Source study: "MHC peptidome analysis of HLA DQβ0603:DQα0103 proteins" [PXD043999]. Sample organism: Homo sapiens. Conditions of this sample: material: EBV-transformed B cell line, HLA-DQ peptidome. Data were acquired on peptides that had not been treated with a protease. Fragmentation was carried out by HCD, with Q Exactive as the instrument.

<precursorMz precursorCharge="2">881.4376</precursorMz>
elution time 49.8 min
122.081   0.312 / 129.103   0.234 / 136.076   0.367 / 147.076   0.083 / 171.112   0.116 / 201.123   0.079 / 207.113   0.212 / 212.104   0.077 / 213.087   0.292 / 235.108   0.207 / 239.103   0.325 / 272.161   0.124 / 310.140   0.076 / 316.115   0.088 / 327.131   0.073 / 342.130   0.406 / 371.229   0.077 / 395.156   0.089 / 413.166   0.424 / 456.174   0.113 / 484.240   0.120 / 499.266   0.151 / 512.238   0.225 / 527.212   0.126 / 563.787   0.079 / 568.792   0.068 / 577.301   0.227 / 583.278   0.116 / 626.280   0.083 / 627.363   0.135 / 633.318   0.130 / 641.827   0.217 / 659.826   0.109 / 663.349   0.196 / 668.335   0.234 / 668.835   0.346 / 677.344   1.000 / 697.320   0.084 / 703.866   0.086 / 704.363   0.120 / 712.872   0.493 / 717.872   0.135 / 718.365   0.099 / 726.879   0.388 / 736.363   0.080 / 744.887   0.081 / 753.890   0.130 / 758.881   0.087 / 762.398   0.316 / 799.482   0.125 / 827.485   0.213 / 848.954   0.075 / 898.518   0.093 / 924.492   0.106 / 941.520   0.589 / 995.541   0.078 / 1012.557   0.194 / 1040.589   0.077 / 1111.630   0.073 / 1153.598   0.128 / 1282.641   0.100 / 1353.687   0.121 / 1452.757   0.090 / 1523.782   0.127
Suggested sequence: RDLNKSINPDEAVAYG, probability 0.99
Modified residues: none | Calculated mass: 1760.8693 Da | Explained intensity: 72% | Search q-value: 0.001 | Neutral mass: 1760.861 Da
Ion assignments: 136.076 immonium Y, 171.112 int(AV), 201.123 int(SI), 207.113 int(AY-CO), 212.104 int(NP), 213.087 int(PD), 235.108 int(AY), 239.103 y2, 310.140 y3, 316.115 int(DEA), 327.131 int(NPD), 342.130 int(PDE), 413.166 int(PDEA), 456.174 int(NPDE), 499.266 b4, 512.238 int(PDEAV), 568.792 b10-NH3++, 577.301 b10++, 583.278 int(PDEAVA), 627.363 b5, 633.318 b11-NH3++, 641.827 b11++, 668.335 b12-H2O++, 668.835 b12-NH3++, 677.344 b12++, 717.872 b13-H2O++, 718.365 b13-NH3++, 726.879 b13++, 753.890 b14-NH3++, 762.398 b14++, 799.482 a7, 827.485 b7, 924.492 b8-NH3, 941.520 b8, 1153.598 b10, 1282.641 b11, 1353.687 b12, 1452.757 b13, 1523.782 b14